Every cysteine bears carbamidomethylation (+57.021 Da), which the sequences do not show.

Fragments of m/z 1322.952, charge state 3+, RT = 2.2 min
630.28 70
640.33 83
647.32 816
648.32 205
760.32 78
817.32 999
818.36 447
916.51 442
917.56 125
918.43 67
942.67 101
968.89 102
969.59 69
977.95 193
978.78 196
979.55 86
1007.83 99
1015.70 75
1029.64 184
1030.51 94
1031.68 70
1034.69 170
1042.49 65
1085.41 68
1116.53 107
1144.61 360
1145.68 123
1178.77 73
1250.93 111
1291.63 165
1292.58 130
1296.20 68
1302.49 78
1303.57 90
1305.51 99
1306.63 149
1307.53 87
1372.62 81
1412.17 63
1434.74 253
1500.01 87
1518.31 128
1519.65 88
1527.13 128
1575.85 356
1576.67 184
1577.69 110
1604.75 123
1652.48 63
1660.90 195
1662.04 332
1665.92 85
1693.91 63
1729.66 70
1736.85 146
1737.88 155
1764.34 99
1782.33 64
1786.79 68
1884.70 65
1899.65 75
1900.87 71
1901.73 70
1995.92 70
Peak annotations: 630.28 (y5-NH3), 640.33 (b6), 647.32 (y5), 648.32 (y5 iso1), 760.32 (y6), 817.32 (y7), 818.36 (y7 iso1), 916.51 (y8), 917.56 (y8 iso1), 942.67 (y16²⁺), 969.59 (b9), 977.95 (y17²⁺), 1029.64 (y9), 1030.51 (y9 iso1), 1034.69 (y18²⁺), 1042.49 (b19²⁺), 1144.61 (y10), 1145.68 (y10 iso1), 1291.63 (y11), 1292.58 (y11 iso1), 1412.17 (b25²⁺), 1500.01 (y26²⁺), 1575.85 (b28²⁺), 1604.75 (b29²⁺), 1660.90 (b30²⁺), 1665.92 (y14), 1736.85 (y15), 1737.88 (y15 iso1), 1786.79 (b16), 1884.70 (y33²⁺), 1995.92 (b18-NH3)
Best hit: AQQLAQSIEEQDDDTNLIAFAM[Oxidation]NLFDIVGINQDDR
Probability correct: 0.99
Chemical formula: C168H264N46O63S
Calculated monoisotopic mass: 3965.8589 Da
Intensity explained: 64%
Bond coverage: 16 of 34
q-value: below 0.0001
Measured neutral mass: 3965.834 Da

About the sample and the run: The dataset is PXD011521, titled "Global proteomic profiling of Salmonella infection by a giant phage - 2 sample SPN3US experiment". For digestion, trypsin was used. Spectrometer: LTQ Orbitrap Velos. Low-resolution MS/MS; allow 0.5 m/z on fragment masses.